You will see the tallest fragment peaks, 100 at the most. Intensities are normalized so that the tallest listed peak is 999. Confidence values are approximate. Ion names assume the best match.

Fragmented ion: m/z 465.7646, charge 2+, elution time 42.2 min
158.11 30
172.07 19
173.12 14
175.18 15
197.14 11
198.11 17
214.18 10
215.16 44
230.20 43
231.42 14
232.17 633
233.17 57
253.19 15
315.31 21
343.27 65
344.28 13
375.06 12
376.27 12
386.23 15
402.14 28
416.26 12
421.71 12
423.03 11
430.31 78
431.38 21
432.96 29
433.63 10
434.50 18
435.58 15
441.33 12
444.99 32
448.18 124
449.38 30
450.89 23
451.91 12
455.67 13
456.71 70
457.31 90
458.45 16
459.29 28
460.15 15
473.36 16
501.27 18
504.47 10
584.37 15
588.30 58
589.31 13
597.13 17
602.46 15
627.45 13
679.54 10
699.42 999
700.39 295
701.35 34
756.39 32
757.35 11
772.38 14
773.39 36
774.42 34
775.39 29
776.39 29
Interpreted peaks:
* 158.11 = y1-NH3
* 215.16 = y2-NH3
* 232.17 = y2
* 430.31 = b2
* 431.38 = b2 iso1
* 699.42 = b5
* 700.39 = b5 iso1
* 756.39 = b6
* 757.35 = b6 iso1
Interpretation: [+229.1629]-TVDGPGR
Confidence: low
Other possibilities: none close
Measured neutral mass: 929.515 Da

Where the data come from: The sample comes from Homo sapiens. Conditions of this sample: strain: OCI-AML3; material: cells. Proteolytic enzyme: trypsin. Fragmentation method: CID. MS2 resolution: low (0.5 m/z tolerance).